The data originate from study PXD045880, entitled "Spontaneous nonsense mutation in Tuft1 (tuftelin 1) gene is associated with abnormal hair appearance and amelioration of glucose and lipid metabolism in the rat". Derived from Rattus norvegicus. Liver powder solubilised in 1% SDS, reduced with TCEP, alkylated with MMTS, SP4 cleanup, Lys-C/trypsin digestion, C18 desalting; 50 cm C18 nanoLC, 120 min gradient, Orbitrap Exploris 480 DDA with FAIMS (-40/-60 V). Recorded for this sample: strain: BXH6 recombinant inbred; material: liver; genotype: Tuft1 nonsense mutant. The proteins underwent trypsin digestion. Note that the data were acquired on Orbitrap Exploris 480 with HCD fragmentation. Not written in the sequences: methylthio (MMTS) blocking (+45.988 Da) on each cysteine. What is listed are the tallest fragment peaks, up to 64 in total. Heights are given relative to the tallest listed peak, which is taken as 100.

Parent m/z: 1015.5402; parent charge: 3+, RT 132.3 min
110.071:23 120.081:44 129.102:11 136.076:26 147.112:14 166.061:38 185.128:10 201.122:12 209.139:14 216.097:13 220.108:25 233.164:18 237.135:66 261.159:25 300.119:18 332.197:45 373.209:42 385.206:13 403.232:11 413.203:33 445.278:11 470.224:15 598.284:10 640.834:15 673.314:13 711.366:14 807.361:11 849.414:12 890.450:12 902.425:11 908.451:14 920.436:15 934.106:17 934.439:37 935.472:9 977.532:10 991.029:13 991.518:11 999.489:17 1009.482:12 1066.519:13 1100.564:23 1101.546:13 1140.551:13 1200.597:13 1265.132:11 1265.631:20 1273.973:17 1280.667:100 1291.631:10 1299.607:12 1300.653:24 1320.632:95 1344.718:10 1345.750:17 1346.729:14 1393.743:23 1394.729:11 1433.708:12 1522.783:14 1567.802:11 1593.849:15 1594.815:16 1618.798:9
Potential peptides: {"LFALAESLGGYESLAELPAIMTHASVPEK": 0.90}
Chemical formula: C138H218N32O43S
Mass error: +13.5 ppm
Intensity explained: 56%
Bond coverage: 13 of 28
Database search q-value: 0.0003
Source protein: Cystathionine gamma-lyase (Cth, P18757)
Taxon: Rattus norvegicus
Precursor neutral mass: 3043.599 Da
Explained peaks: 1280.667 -> y12; 1320.632 -> b13-H2O; 332.197 -> b3; 120.081 -> imm(F); 373.209 -> y3; 413.203 -> internal SVPE; 136.076 -> imm(Y); 261.159 -> b2; 1300.653 -> y25²⁺; 1100.564 -> y21²⁺; 110.071 -> imm(H); 1393.743 -> y13; 1265.631 -> y24²⁺ iso1; 233.164 -> a2; 999.489 -> y9; 640.834 -> y12²⁺; 1593.849 -> y15; 1522.783 -> b15; 147.112 -> y1; 385.206 -> internal ALAE; 1200.597 -> y23²⁺; 1433.708 -> b14-H2O; 201.122 -> internal SL; 1265.132 -> y24²⁺; 403.232 -> internal FALA; 129.102 -> y1-H2O; 445.278 -> b4; 185.128 -> internal AL; 1291.631 -> y25-H2O²⁺